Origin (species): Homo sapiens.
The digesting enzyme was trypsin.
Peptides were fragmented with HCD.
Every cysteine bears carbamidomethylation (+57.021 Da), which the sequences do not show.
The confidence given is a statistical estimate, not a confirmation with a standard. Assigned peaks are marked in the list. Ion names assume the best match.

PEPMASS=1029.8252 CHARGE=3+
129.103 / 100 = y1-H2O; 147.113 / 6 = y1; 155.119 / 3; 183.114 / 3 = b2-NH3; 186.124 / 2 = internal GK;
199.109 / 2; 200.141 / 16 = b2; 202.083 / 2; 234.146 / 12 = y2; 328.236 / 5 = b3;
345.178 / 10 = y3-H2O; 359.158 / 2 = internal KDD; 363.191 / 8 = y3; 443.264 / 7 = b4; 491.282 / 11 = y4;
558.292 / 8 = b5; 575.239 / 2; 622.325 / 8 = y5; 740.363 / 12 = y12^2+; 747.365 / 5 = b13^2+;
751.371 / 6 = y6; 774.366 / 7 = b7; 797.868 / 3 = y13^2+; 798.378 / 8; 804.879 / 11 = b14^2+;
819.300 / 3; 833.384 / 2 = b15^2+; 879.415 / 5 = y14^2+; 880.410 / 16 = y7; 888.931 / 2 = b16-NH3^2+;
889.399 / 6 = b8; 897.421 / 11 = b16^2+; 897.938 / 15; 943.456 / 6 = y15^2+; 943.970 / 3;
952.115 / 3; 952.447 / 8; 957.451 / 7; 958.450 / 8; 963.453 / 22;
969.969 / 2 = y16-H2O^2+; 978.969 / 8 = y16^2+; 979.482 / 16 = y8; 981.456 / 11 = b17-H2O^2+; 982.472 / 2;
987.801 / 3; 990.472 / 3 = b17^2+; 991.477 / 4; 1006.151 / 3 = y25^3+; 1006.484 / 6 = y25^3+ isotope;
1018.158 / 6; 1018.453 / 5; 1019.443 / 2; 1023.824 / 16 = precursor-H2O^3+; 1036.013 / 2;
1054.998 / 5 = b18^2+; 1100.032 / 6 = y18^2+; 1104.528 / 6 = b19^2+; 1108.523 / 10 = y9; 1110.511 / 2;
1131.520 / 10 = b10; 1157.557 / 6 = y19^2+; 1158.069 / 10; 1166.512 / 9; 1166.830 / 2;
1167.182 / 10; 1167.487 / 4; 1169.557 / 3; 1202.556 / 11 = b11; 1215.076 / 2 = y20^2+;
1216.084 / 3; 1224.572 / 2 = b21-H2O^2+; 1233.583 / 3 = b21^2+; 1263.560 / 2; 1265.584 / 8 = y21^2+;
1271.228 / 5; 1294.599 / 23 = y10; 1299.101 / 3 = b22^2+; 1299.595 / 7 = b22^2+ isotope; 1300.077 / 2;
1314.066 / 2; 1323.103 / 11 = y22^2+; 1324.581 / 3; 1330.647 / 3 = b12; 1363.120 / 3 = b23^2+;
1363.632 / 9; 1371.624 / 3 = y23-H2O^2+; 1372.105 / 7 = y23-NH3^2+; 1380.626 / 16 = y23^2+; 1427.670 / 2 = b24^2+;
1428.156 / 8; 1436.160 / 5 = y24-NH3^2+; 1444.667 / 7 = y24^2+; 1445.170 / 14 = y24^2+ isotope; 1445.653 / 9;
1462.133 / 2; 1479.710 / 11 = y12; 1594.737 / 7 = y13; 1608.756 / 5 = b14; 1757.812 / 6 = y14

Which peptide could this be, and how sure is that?
1. AKKDDTDDEIAKYDGKWEVEEMKESK, near certain